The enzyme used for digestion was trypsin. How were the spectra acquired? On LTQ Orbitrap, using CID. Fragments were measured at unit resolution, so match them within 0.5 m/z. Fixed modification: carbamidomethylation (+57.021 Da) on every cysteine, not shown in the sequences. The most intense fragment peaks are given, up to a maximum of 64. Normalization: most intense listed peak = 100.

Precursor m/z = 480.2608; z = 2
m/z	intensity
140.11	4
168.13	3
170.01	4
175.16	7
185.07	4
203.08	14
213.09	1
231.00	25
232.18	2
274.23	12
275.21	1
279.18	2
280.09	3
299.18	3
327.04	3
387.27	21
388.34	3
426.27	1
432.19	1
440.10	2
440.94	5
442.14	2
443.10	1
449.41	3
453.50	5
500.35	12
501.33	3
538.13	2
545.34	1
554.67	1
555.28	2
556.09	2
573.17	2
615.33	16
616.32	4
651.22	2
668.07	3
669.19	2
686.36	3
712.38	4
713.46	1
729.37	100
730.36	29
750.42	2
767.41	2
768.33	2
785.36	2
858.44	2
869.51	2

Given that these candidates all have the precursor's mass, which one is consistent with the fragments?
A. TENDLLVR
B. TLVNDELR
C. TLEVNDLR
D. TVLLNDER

(A)

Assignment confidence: 99%
Fragment annotation:
- y1+, 175.16
- a2+, 203.08
- b2+, 231.00
- y2+, 274.23
- b3-H2O+, 327.04
- y3+, 387.27
- y3+ 13C, 388.34
- y4+, 500.35
- y4+ 13C, 501.33
- b5-H2O+, 555.28
- y5+, 615.33
- y5+ 13C, 616.32
- b6+, 686.36
- y6-NH3+, 712.38
- y6-NH3+ 13C, 713.46
- y6+, 729.37
- y6+ 13C, 730.36
- b7-H2O+, 767.41
- b7+, 785.36